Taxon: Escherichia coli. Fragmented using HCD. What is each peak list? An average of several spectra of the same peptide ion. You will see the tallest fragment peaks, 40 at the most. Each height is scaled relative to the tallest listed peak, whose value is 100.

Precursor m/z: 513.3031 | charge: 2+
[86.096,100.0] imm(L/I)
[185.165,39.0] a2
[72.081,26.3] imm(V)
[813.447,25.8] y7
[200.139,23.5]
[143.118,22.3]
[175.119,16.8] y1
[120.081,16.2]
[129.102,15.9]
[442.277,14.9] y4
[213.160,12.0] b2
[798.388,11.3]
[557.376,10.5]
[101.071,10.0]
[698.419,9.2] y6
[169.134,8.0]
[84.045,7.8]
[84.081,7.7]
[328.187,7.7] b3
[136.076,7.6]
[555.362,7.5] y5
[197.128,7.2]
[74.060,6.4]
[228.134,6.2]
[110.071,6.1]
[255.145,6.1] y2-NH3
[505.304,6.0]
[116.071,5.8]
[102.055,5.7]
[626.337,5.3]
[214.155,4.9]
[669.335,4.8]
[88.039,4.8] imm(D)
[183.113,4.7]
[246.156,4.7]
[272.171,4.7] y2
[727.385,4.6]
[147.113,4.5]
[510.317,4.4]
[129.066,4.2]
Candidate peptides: {"IVDE[Methyl]IGLPR": "confident"}
Molecular formula: C46H80N12O14
Explained intensity: 55%
Bond coverage: 6 of 8
Protein's organism: Escherichia coli
Order taken from the database: I1-V2, G6-L7